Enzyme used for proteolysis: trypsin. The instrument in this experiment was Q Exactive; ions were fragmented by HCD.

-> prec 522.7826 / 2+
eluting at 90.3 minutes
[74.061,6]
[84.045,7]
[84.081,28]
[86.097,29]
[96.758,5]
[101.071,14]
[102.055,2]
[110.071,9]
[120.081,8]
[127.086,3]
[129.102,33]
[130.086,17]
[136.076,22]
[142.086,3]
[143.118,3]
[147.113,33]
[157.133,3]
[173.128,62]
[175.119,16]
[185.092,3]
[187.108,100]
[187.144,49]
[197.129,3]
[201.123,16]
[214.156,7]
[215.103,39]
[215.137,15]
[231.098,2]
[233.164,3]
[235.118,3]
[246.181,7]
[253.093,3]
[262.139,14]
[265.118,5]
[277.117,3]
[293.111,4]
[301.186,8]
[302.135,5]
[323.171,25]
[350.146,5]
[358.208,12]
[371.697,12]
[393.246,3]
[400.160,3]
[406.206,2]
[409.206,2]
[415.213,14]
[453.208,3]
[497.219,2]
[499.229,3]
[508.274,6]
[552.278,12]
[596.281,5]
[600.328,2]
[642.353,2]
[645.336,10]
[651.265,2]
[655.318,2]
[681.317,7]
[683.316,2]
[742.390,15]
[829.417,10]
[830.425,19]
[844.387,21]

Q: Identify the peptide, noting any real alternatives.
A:
  TLTEEIGPGK (99%)

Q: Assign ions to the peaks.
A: 147.113 = y1+, 301.186 = y3+, 358.208 = y4+, 600.328 = y6+, 830.425 = y8+, 215.137 = b2+, 129.102 = y1-H2O+, 130.086 = y1-NH3+, 187.108 = y2-NH3+, 197.129 = b2-H2O+, 74.061 = a1+, 187.144 = a2+, 84.045 = immonium E-H2O, 84.081 = immonium K-NH3, 86.097 = immonium L/I, 102.055 = immonium E
Likely co-fragmented peptide: DVSPHDFVK/2 at m/z 522.26, with 215.103 = b2+, 246.181 = y2+, 302.135 = b3+, 393.246 = y3+, 508.274 = y4+, 645.336 = y5+, 742.390 = y6+, 829.417 = y7+